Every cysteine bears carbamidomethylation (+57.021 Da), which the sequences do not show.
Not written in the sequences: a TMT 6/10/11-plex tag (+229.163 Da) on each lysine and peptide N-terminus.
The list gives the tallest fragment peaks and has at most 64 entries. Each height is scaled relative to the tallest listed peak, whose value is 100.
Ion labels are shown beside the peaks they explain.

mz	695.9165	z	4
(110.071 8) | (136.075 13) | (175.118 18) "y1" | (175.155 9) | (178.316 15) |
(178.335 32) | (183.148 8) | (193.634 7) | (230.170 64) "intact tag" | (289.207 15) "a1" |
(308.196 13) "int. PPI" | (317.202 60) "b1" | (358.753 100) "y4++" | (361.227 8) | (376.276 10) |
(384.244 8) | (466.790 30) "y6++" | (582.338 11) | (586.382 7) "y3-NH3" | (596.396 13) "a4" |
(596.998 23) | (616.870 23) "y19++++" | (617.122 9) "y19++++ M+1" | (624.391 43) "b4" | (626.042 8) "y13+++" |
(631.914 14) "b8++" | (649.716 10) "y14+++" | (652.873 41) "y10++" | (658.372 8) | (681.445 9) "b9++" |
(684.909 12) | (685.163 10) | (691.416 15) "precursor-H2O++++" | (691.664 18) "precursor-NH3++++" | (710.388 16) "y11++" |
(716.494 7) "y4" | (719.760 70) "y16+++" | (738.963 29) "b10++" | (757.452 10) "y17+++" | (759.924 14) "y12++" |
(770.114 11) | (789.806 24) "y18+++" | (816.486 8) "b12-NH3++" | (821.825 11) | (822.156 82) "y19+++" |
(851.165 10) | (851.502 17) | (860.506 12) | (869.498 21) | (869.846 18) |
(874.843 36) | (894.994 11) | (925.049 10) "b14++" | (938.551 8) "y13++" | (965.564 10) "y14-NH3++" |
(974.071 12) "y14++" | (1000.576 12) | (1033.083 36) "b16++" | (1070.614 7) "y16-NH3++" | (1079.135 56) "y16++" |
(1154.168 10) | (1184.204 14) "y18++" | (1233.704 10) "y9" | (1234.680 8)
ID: SPPIPLAKVDATAETDLAKR - 99%
Modified residues: only the fixed ones
Elemental formula: C116[13C]12H217N28[15N]3O36
Calculated mass: 2779.6416 Da
Precursor mass error: -1.7 ppm
From protein: Protein disulfide-isomerase A4 (PDIA4, P13667)
Order taken from the database: P5-L6, T12-E14, T15-D16, L17-K19

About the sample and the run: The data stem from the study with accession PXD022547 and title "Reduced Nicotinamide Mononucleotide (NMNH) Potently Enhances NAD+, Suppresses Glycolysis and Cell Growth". The biological source of the sample is Homo sapiens. The sample: material: cultured cells. Cleaved with trypsin. The fragmentation method was HCD, and the measurements were made on Orbitrap Fusion Lumos.